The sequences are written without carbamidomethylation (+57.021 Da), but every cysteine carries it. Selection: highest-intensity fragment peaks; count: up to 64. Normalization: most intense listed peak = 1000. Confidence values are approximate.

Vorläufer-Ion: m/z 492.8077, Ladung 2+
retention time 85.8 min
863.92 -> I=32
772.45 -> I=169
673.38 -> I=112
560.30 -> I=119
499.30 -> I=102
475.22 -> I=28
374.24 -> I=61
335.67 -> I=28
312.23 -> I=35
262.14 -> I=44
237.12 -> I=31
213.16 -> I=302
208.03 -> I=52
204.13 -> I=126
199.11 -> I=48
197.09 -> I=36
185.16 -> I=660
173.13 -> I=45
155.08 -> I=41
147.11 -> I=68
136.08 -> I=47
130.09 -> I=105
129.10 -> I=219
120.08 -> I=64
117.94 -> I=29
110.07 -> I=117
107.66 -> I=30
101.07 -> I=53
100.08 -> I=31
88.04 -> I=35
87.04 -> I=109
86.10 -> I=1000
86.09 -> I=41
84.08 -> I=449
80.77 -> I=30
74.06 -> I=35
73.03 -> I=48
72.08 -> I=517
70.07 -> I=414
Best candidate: LVVLADGLGK (prob. 99%)
Theoretical neutral mass: 983.6015 Da
Mass error: -0.7 ppm
Intensity explained: 72%
Bond coverage: 6 of 9
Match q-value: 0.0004
Source protein: Replication protein A3 (RPA3, A0A674GXB1)
Explained peaks: y1 at 147.11 | y2 at 204.13 | y4 at 374.24 | y6 at 560.30 | y7 at 673.38 | y8 at 772.45 | b2 at 213.16 | b3 at 312.23 | y1-H2O at 129.10 | y1-NH3 at 130.09 | a2 at 185.16 | V immonium at 72.08 | K-NH3 immonium at 84.08 | L/I immonium at 86.10 | D immonium at 88.04

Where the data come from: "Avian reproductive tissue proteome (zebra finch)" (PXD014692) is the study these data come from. Taxonomy: Taeniopygia guttata. Sample details: run type: fraction series; extract: RIPA buffer protein extract, SDS-PAGE in-gel tryptic digest. Digestion: trypsin. The spectra come from Q Exactive, and fragmentation was by HCD.